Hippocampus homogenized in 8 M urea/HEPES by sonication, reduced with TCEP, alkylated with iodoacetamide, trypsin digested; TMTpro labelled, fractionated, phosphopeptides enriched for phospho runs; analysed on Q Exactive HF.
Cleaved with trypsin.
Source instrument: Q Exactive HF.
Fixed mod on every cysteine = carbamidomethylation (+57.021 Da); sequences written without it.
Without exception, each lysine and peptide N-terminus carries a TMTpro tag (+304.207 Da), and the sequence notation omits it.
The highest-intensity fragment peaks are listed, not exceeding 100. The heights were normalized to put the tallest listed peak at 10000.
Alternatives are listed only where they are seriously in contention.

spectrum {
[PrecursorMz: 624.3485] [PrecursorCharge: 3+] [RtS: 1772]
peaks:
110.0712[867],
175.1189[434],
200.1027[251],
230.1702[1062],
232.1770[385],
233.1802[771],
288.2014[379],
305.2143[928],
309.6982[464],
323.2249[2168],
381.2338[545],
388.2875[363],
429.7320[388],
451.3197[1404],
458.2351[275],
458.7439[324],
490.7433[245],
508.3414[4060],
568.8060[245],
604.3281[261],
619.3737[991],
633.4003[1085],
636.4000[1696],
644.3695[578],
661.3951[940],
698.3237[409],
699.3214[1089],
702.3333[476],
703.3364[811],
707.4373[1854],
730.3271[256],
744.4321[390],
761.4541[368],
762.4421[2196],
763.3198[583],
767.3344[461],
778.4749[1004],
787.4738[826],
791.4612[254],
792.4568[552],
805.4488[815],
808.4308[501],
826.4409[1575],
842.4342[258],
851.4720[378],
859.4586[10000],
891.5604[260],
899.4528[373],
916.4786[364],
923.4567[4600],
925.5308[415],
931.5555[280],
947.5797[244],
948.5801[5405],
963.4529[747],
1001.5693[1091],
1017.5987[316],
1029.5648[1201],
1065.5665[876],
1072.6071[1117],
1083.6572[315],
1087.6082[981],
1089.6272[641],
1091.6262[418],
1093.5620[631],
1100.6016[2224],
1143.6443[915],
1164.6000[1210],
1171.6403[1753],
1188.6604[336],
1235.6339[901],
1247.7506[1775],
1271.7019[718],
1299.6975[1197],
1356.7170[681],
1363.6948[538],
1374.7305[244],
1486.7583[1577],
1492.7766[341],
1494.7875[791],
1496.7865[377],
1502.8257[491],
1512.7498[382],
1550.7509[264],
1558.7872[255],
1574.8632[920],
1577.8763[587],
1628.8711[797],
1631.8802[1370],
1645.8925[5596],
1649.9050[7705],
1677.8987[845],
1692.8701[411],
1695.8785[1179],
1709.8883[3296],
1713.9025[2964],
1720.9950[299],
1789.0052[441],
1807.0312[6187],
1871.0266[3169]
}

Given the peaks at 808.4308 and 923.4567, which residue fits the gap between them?
The observed gap, 115.0259, agrees with the residue mass of asparagine (N) with deamidation, 115.0269.

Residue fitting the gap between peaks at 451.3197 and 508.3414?
The gap is 57.0217, which matches glycine (G), residue mass 57.0215.

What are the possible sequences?
RAEM(ox)N(deam)GLAAQGK
Assignment confidence: secure, 99%

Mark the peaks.
whole tag 305.2143 | y1 451.3197 | b6^2+ 490.7433 | y2 508.3414 | y3-NH3 619.3737 | a3 633.4003 | y3 636.4000 | b3-NH3 644.3695 | b3 661.3951 | y4 707.4373 | b4-CH4SO 744.4321 | y5-NH3 761.4541 | y5 778.4749 | b4 808.4308 | b5-CH4SO 859.4586 | y6 891.5604 | b6-CH4SO 916.4786 | b5 923.4567 | y7-NH3 931.5555 | y7 948.5801 | b6-NH3 963.4529 | b7-CH4SO 1029.5648 | a7 1065.5665 | b7 1093.5620 | b8-CH4SO 1100.6016 | b8 1164.6000 | b9-CH4SO 1171.6403 | b9 1235.6339 | b10-CH4SO 1299.6975 | b11-CH4SO 1356.7170 | b10 1363.6948 | parent 1871.0266

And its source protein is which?
Fructose-bisphosphate aldolase C (Aldoc, P09117), residues 331 to 342.